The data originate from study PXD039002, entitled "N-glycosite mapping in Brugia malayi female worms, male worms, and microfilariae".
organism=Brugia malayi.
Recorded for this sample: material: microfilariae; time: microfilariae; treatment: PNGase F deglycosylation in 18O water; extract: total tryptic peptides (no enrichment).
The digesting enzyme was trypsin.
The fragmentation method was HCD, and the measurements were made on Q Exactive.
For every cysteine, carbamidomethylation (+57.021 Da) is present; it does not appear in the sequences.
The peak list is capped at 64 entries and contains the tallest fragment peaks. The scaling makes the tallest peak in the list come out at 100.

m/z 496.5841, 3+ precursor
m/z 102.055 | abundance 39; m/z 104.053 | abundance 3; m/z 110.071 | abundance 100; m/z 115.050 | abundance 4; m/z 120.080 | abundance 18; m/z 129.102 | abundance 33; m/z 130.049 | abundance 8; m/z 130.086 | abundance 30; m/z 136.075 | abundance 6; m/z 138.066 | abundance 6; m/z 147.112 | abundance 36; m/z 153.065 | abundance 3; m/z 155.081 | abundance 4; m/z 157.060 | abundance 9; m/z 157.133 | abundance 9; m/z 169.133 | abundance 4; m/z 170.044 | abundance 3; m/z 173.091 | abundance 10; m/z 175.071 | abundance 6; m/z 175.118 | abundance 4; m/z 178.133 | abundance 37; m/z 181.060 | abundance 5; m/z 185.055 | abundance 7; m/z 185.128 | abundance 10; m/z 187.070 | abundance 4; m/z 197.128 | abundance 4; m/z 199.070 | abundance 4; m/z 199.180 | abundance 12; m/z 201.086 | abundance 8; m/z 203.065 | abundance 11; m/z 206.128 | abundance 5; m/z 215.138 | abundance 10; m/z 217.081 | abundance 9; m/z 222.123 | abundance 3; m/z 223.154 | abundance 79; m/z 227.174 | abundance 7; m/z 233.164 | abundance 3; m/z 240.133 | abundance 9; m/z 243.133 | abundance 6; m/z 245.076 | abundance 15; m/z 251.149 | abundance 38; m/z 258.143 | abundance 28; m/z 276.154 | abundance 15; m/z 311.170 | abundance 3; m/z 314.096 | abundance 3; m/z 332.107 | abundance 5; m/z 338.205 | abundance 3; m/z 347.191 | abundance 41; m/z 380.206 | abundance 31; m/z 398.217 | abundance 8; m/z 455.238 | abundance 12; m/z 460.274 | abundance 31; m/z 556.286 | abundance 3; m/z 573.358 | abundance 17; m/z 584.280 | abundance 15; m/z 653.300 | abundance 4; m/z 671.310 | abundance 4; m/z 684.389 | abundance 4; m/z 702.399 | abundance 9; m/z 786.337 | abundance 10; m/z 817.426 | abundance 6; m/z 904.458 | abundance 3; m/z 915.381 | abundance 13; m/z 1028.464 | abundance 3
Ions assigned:
147.112,y1+
276.154,y2+
347.191,y3+
460.274,y4+
573.358,y5+
702.399,y6+
817.426,y7+
904.458,y8+
251.149,b2+
398.217,b3+
455.238,b4+
584.280,b5+
671.310,b6+
786.337,b7+
915.381,b8+
1028.464,b9+
129.102,y1-H2O+
130.086,y1-NH3+
258.143,y2-H2O+
684.389,y6-H2O+
380.206,b3-H2O+
653.300,b6-H2O+
223.154,a2+
556.286,a5+
157.133,internal-IA-CO
173.091,internal-AE-CO
175.071,internal-SD-CO
185.055,internal-SD-H2O
185.128,internal-IA
187.070,internal-GE
199.070,internal-ES-H2O
199.180,internal-LI-CO
201.086,internal-AE
203.065,internal-SD
215.138,internal-EL-CO
217.081,internal-ES
227.174,internal-LI
243.133,internal-EL
245.076,internal-DE
314.096,internal-ESD-H2O
332.107,internal-ESD
102.055,imm E
110.071,imm H
120.080,imm F
Proposed peptide: HIFGESDELIAEK [confident, 99%]
Calculated monoisotopic mass: 1486.7304 Da
Precursor mass error: +0.1 ppm
Share of listed intensity explained: 86%
Bond coverage: 11 of 12
Taxon: Brugia malayi
Neutral mass: 1486.730 Da
Order not fixed by the main ion series: H1-I2